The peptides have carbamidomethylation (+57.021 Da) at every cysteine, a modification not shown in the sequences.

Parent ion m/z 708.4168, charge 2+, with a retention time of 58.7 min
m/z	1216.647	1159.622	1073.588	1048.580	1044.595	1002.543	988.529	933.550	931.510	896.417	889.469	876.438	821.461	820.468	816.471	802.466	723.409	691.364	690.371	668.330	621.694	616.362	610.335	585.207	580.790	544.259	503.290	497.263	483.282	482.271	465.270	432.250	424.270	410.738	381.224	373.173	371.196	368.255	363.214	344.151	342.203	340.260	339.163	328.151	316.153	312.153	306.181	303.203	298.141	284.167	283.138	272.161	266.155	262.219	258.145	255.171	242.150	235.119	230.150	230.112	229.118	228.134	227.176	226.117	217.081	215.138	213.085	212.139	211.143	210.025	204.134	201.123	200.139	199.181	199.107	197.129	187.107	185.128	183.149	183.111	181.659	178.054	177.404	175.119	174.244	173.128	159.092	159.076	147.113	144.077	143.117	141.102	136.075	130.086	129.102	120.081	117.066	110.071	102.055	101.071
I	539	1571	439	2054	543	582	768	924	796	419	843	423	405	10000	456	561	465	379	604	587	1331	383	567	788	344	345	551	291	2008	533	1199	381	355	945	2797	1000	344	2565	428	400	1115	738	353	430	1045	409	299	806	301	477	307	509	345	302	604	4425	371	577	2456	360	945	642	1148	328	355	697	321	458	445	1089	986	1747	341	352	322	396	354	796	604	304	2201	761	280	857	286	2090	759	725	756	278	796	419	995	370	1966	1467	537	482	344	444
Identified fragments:
y1	147.113
y3	381.224
y4	482.271
y5	610.335
y6	723.409
y7	820.468
y7++	410.738
y8	933.550
y9	1048.580
b2	255.171
b3	368.255
b4	483.282
y1-H2O	129.102
y1-NH3	130.086
y3-H2O	363.214
b4-H2O	465.270
a2	227.176
a3	340.260
int. LLD	342.203
Q immonium	101.071
H immonium	110.071
Putative IDs:
#1 [Formyl]-LLLDIPLQTPHK [very likely, 85%]
#2 none of these [long shot, 15%]
Molecular formula: C66H110N16O18
Theoretical neutral mass: 1414.8184 Da
Error: +0.5 ppm
Protein: E3 SUMO-protein ligase RanBP2 (Ranbp2, Q9ERU9)
Position in protein: 1982-1993
Residues whose order the peaks leave open: L1-L2, P10-H11

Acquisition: organism=Mus musculus. Conditions of this sample: material: keratinocytes; genotype: Cre-inducible TurboID-MAP3K1 transgenic. The digesting enzyme was trypsin. Recorded with HCD fragmentation (instrument: Orbitrap Eclipse).